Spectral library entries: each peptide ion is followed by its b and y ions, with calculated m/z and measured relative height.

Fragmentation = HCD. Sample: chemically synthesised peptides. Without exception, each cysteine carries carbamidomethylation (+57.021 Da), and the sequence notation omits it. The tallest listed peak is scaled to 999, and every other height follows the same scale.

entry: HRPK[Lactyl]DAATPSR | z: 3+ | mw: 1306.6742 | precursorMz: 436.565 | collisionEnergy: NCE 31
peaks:
147.59:68 (b2++);
175.12:346 (y1+);
180.11:199 (y3++);
230.63:28 (y4++);
262.15:34 (y2+);
294.17:667 (b2+);
296.17:143 (b4++);
353.69:858 (b5++);
359.20:999 (y3+);
389.20:739 (b6++);
391.22:55 (b3+);
424.72:321 (b7++);
460.25:602 (y4+);
475.25:91 (b8++);
507.76:979 (y9++);
523.77:21 (b9++);
531.29:360 (y5+);
585.81:349 (y10++);
591.34:143 (b4+);
602.33:345 (y6+);
706.36:115 (b5+);
717.35:285 (y7+);
777.40:63 (b6+);
848.44:81 (b7+);
949.48:41 (b8+)

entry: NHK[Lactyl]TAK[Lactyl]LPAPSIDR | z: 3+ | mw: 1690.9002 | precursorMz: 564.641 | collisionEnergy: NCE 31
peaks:
175.12:144 (y1+);
252.11:59 (b2+);
277.14:9 (b4++);
290.15:2 (y2+);
294.16:162 (y5++);
329.68:13 (y6++);
378.21:145 (y7++);
403.23:21 (y3+);
412.72:104 (b6++);
452.23:74 (b3+);
469.26:42 (b7++);
490.26:54 (y4+);
517.79:78 (b8++);
553.27:72 (b4+);
587.31:551 (y5+);
624.31:128 (b5+);
658.35:81 (y6+);
755.40:999 (y7+);
824.43:325 (b6+);
937.51:151 (b7+);
1068.60:3 (y9+);
1105.60:5 (b9+)

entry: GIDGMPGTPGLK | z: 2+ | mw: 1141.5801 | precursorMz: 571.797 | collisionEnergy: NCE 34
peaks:
147.11:999 (y1+);
171.11:188 (b2+);
260.20:189 (y2+);
317.22:603 (y3+);
343.16:69 (b4+);
414.27:46 (y4+);
572.34:523 (y6+)

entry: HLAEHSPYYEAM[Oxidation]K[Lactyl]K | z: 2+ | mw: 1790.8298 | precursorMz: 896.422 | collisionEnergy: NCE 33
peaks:
147.11:117 (y1+);
251.15:999 (b2+);
322.19:184 (b3+);
347.23:452 (y2+);
451.23:295 (b4+);
494.26:163 (y3+);
565.30:188 (y4+);
588.29:323 (b5+);
614.28:168 (b10++);
649.79:160 (b11++);
675.32:445 (b6+);
1098.50:129 (b9+);
1117.52:435 (y8+);
1204.56:162 (y9+);
1227.54:163 (b10+);
1298.58:160 (b11+);
1341.61:130 (y10+);
1541.69:128 (y12+)

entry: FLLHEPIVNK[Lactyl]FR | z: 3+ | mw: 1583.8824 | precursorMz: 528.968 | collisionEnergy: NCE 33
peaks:
175.12:192 (y1+);
261.16:96 (b2+);
322.19:214 (y2+);
369.20:48 (b6++);
473.28:23 (y7++);
511.30:65 (b4+);
522.30:263 (y3+);
636.35:999 (y4+);
640.35:325 (b5+);
735.41:503 (y5+);
737.40:197 (b6+);
848.50:44 (y6+);
850.48:198 (b7+);
945.55:229 (y7+);
1074.59:58 (y8+)

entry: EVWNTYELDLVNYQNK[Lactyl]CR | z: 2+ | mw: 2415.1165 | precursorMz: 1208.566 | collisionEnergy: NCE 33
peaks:
175.12:999 (y1+);
229.12:355 (b2+);
415.20:628 (b3+);
529.24:358 (b4+);
630.29:300 (b5+);
793.35:261 (b6+)

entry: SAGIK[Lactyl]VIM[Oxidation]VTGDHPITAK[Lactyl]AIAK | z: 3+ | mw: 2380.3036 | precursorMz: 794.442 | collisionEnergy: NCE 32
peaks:
147.11:583 (y1+);
216.10:768 (b3+);
218.15:407 (y2+);
329.18:279 (b4+);
331.23:13 (y3+);
371.23:330 (b7++);
402.27:53 (y4+);
444.28:71 (y8++);
529.30:222 (b5+);
561.34:153 (y10++);
628.37:26 (b6+);
647.36:148 (y12++);
673.42:45 (y6+);
697.89:295 (y13++);
747.42:523 (y14++);
747.88:48 (b14++);
774.47:168 (y7+);
820.94:65 (y15++);
877.48:999 (y16++);
888.49:29 (b8+);
927.01:380 (y17++);
984.61:372 (y9+);
987.55:18 (b9+);
1027.07:215 (y18++);
1082.59:13 (b20++);
1083.61:81 (y19++);
1121.67:37 (y10+);
1145.62:86 (b11+);
1293.72:177 (y12+);
1394.76:97 (y13+);
1493.83:135 (y14+);
1607.85:112 (b15+);
1853.02:40 (y17+)

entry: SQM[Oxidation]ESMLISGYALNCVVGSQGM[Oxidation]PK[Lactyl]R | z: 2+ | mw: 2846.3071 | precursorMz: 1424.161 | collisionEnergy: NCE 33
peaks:
175.12:497 (y1+);
216.10:241 (b2+);
363.13:203 (b3+);
472.29:999 (y3+);
492.18:184 (b4+);
579.21:340 (b5+);
619.32:150 (y4+);
710.25:174 (b6+);
823.33:219 (b7+);
948.46:838 (y8+);
1047.53:310 (y9+)

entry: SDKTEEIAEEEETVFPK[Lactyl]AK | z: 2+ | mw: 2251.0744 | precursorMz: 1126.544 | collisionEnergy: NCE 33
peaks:
147.11:38 (y1+);
218.15:53 (y2+);
331.16:72 (b3+);
418.27:102 (y3+);
432.21:116 (b4+);
515.32:999 (y4+);
561.25:72 (b5+);
662.39:381 (y5+);
690.29:145 (b6+);
761.46:59 (y6+);
803.38:75 (b7+);
862.50:70 (y7+);
874.42:54 (b8+);
991.55:105 (y8+);
1120.59:72 (y9+);
1132.50:34 (b10+);
1249.63:95 (y10+);
1261.54:37 (b11+);
1378.67:144 (y11+);
1390.59:41 (b12+);
1449.71:247 (y12+);
1562.79:66 (y13+);
1590.70:31 (b14+);
1820.88:58 (y15+)

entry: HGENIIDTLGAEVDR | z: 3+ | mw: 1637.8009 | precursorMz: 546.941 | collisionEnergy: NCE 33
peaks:
175.12:434 (y1+);
195.09:28 (b2+);
276.13:27 (b5++);
290.15:43 (y2+);
324.13:32 (b3+);
332.67:54 (b6++);
389.21:86 (y3+);
438.17:212 (b4+);
518.26:123 (y4+);
551.26:664 (b5+);
589.29:102 (y5+);
646.32:999 (y6+);
664.34:162 (b6+);
759.40:126 (y7+);
779.37:172 (b7+);
860.45:76 (y8+);
880.42:125 (b8+);
975.47:195 (y9+)

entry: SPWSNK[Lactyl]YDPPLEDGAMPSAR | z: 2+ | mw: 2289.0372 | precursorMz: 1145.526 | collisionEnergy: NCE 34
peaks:
175.12:181 (y1+);
185.09:120 (b2+);
371.17:113 (b3+);
430.24:187 (y4+);
572.25:53 (b5+);
620.80:49 (y12++);
689.34:365 (y7+);
772.36:86 (b6+);
1143.55:54 (y11+);
1240.60:999 (y12+);
1355.63:55 (y13+)